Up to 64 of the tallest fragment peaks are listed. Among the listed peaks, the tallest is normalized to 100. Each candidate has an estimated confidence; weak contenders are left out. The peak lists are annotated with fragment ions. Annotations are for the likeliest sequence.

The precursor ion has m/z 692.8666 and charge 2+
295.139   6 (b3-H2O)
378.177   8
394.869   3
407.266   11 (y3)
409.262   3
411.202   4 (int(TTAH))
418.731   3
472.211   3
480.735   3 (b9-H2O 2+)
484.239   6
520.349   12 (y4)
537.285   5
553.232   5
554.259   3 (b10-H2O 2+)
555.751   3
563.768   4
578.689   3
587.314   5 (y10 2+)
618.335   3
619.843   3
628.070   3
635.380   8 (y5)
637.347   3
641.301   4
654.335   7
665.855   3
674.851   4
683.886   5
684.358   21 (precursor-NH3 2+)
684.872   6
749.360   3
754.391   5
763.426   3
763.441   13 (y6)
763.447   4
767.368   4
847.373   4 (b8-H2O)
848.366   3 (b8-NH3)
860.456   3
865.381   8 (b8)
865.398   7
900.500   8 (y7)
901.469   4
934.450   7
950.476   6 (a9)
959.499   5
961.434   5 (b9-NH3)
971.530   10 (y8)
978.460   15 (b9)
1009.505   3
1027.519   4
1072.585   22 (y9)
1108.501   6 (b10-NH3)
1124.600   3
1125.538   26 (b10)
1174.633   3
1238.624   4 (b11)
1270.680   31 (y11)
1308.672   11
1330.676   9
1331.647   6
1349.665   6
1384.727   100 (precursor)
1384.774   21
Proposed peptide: NPTTAHQDIFIK (99%)
Mods: none
Elemental formula: C62H97N17O19
Bond coverage: 11 of 11
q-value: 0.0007
Peptide ends: one end was not made by the enzyme
Residues whose order the peaks leave open: none

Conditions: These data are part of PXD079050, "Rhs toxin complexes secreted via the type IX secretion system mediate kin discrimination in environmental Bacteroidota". This one is from Chryseobacterium nematophagum. Experimental condition: material: culture supernatant (secreted proteins); genotype: wild type; time: overnight culture; extract: TCA precipitation. Protein cleavage by trypsin. What were the spectra measured on? timsTOF HT.